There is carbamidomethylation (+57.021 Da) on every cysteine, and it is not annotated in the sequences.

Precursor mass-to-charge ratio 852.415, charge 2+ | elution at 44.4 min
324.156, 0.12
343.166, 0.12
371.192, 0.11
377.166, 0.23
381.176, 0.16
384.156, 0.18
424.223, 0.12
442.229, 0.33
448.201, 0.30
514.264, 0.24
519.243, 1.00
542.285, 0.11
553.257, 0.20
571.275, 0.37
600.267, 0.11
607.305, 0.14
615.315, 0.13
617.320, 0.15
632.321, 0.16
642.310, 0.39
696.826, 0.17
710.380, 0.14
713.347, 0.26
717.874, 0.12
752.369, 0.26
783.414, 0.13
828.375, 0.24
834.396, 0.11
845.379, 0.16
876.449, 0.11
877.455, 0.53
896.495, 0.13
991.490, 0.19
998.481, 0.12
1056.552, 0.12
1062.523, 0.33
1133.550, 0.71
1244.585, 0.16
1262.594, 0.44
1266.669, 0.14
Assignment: AELQEAADLMLAADDK [very high]
PTMs: none
Chemical formula: C71H118N18O28S
Calculated mass: 1702.8084 Da
Source protein: Starch-binding associating with outer membrane (SAMN05444388_102377, A0A1M5J402)
Protein positions: 190-205
Organism: Flavobacterium johnsoniae
Observed mass: 1702.815 Da
Peptide ends: one end was not made by the enzyme
Annotated peaks: 377.166 y3, 448.201 y4, 519.243 y5, 632.321 y6, 876.449 y8, 991.490 y9, 1062.523 y10, 1133.550 y11, 1262.594 y12, 752.369 y14(2+), 442.229 b4, 571.275 b5, 642.310 b6, 713.347 b7, 828.375 b8, 1244.585 y12-H2O, 424.223 b4-H2O, 553.257 b5-H2O, 371.192 internal ELQ

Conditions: Derived from Flavobacterium johnsoniae. The sample was digested using trypsin. Which instrument? timsTOF Pro.